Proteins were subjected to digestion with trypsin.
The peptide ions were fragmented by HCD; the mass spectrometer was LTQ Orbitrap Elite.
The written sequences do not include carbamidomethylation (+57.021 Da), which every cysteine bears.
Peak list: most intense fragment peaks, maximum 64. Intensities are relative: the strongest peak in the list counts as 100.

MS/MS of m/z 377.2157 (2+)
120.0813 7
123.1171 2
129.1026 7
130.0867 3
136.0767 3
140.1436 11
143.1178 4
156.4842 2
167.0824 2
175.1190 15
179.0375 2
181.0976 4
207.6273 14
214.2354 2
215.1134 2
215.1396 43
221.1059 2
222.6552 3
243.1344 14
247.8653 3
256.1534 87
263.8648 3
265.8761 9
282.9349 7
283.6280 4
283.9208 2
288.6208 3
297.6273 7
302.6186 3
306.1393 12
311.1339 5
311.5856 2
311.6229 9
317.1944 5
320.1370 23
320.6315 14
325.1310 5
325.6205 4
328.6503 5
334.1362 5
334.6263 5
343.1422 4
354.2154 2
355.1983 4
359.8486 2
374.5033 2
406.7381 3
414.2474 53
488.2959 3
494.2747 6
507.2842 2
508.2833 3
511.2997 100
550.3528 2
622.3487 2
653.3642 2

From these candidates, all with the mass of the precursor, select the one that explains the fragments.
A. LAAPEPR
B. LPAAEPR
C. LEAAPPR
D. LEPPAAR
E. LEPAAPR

Candidate D, LEPPAAR.

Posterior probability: 95%
Fragment assignments: 175.1190 is y1, 207.6273 is y4++, 215.1396 is a2, 243.1344 is b2, 256.1534 is y5++, 317.1944 is y3, 414.2474 is y4, 494.2747 is y5-NH3, 508.2833 is b5, 511.2997 is y5